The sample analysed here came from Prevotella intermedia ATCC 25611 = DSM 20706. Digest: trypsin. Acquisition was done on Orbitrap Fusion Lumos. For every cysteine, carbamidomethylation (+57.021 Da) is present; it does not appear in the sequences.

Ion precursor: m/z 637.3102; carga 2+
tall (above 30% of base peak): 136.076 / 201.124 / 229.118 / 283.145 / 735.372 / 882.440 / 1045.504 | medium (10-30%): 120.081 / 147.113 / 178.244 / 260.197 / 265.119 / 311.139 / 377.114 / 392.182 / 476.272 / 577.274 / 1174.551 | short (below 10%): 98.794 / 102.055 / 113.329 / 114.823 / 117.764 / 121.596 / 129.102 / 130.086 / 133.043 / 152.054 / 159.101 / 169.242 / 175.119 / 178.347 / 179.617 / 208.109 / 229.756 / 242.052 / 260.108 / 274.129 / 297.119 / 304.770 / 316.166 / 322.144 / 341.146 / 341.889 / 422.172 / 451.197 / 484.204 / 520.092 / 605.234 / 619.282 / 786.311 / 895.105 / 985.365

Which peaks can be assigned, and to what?
147.113,y1
260.197,y2
476.272,y4
735.372,y6
882.440,y7
1045.504,y8
1174.551,y9
229.118,b2
392.182,b3
129.102,y1-18
130.086,y1-17
619.282,y5-17
201.124,a2
260.108,int VC
283.145,int YF-28
311.139,int YF
377.114,int CTD
102.055,immonium E
120.081,immonium F
133.043,immonium C(cam)
136.076,immonium Y

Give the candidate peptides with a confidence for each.
1) VEYFVCTDLK	confident

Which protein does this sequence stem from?
Hemin-binding protein (CTM58_06610, A0A2M8TV65), residues 111 to 120 (shared; other genes: 13).

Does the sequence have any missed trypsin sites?
No.